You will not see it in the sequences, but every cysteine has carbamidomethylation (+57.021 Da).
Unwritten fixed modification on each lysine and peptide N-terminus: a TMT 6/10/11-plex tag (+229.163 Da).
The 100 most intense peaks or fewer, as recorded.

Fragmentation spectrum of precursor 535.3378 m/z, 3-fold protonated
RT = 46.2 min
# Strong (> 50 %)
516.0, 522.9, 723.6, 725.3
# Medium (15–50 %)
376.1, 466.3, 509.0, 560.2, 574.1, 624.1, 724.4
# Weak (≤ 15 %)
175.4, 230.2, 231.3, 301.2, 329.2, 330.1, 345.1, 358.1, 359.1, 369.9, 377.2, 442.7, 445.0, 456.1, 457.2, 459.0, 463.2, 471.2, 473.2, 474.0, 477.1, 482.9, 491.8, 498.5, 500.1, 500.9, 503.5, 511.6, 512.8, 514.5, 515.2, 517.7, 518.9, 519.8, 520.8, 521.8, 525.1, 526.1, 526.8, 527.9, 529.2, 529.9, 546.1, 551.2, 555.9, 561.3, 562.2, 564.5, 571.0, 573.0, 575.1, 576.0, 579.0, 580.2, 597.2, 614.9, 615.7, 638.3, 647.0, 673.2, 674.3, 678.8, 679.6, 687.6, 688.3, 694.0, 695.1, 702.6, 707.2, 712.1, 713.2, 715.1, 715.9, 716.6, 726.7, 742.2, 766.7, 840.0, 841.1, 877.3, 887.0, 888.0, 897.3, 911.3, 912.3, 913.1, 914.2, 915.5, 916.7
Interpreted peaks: 230.2 (b2^2), 358.1 (b1), 359.1 (b1 13C), 376.1 (y1), 466.3 (b4^2), 516.0 (y5^2), 522.9 (b5^2), 529.2 (p-H2O^3), 560.2 (y3), 561.3 (y3 13C), 574.1 (b3), 575.1 (b3 13C), 624.1 (y7^2), 673.2 (y4), 674.3 (y4 13C)
Peptide matches:
1. QTDKLPSK (99%)
Molecular formula: C63[13C]12H129N14[15N]3O20; Precursor error: +0.1 ppm; Intensity explained: 42%; Organism: Mus musculus; Observed mass: 1602.992 Da; Residues the ladder does not order: P6-S7

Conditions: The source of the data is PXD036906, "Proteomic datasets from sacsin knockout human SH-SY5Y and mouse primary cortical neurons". The sample is from Mus musculus. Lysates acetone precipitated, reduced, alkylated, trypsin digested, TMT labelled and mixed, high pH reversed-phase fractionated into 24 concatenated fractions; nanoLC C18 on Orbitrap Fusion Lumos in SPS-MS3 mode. Enzyme: trypsin. Fragmentation technique: CID. Low-resolution MS/MS; allow 0.5 m/z on fragment masses.